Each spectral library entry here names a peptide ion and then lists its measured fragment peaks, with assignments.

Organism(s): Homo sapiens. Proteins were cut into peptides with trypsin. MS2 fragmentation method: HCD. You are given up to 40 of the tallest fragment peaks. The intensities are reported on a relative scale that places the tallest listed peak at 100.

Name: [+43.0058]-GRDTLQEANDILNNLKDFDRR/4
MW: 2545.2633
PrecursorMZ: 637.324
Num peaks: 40
101.07 19 imm. Q
102.06 15 imm. E
129.10 12
173.13 19
185.16 12
200.14 17
213.16 12
258.11 12 internal QE
293.65 10 b5(2+)
331.22 11 y2
357.68 23 b6(2+)
422.20 27 b7(2+)
467.16 12
473.21 41 b4
586.29 87 b5
589.31 20 y9(2+)
645.68 13
645.85 62 y10(2+)
648.66 16
691.37 20
702.39 40 y11(2+)
714.35 53 b6
736.36 26
748.42 15
759.91 41 y12(2+)
778.42 28
782.09 11
785.89 28
804.96 11
808.41 13 y13-NH3(2+)
816.93 100 y13(2+)
842.44 40
843.40 34 b7
843.93 12 y14-NH3(2+)
852.45 50 y14(2+)
862.00 11
907.96 12 y15-H2O(2+)
908.46 18 y15-NH3(2+)
914.44 11 b8
916.97 50 y15(2+)
Certainty: 99%

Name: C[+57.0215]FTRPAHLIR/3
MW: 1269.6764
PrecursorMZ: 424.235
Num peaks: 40
110.07 69 imm. H
112.09 5 imm. R-NH3
115.09 6
116.02 5
120.08 29 imm. F
129.10 43
133.04 40 a1
147.11 4
158.09 5 y1-NH3
161.04 4
175.12 49 y1
226.16 4
235.09 11
240.14 4
241.13 14
244.17 12
263.09 20
269.68 28 y4(2+)
280.11 57 a2
288.20 23 y2
353.72 16 y6(2+)
373.18 8
401.29 50 y3
412.56 4
418.23 18 precursor-H2O(3+)
418.56 63 precursor-NH3(3+)
421.71 14
472.25 14
473.79 5 y8-NH3(2+)
482.30 100 y8(2+)
502.29 4
538.35 12 y4
548.23 5 b4-NH3
555.83 47 y9(2+)
601.33 5
632.33 4
688.32 6
706.44 25 y6
716.32 13 b6-NH3
733.35 11 b6
Certainty: 99%

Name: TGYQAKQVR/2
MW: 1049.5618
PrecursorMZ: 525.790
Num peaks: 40
101.07 9 imm. Q
110.07 7
112.09 5 imm. R-NH3
120.08 4
129.10 17
130.09 7
131.08 5 a2
136.08 100 imm. Y
147.11 8
158.09 5 y1-NH3
159.08 14 b2
175.12 27 y1
181.10 9
193.10 9 internal GY-CO
221.09 4 internal GY
262.14 4
274.19 10 y2
292.13 12 internal YQ
304.13 4 b3-H2O
322.14 13 b3
339.17 8
349.15 4 internal GYQ
356.22 18
356.71 25 y6-NH3(2+)
365.22 7 y6(2+)
381.20 7
402.25 17 y3
429.24 6
429.74 6
446.75 22 y7(2+)
450.20 5 b4
466.75 6 y8-NH3(2+)
475.27 23 y8(2+)
516.78 5 precursor-H2O(2+)
517.28 9
530.34 28 y4
601.38 62 y5
712.41 11 y6-NH3
729.44 39 y6
892.50 8 y7
Certainty: 99%

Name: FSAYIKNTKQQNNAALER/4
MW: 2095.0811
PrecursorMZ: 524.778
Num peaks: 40
120.08 100 imm. F
129.10 16
131.08 4
136.08 22 imm. Y
162.09 11
175.12 18 y1
207.11 40 a2
217.10 11 b2-H2O
235.11 24 b2
249.16 6
288.13 9 b3-H2O
304.16 12 y2
322.14 15 internal SAY
417.25 36 y3
441.21 4
488.28 73 y4
559.32 31 y5
586.31 4 y10(2+)
597.66 5 y15(3+)
597.99 8 y15(3+) 13C
606.26 7
606.76 7
615.66 7
621.33 21 y16(3+)
644.67 12
650.35 22 y17(3+)
652.34 4
673.36 13 y6
685.34 7 y12-NH3(2+)
693.86 14 y12(2+)
695.86 5
749.39 9 y13-NH3(2+)
757.90 20 y13(2+)
769.39 4 b13(2+)
769.89 5 b13(2+) 13C
787.40 8 y7
805.93 5 y14-NH3(2+)
814.45 9 y14(2+)
915.47 7 y8
1043.52 5 y9
Certainty: 99%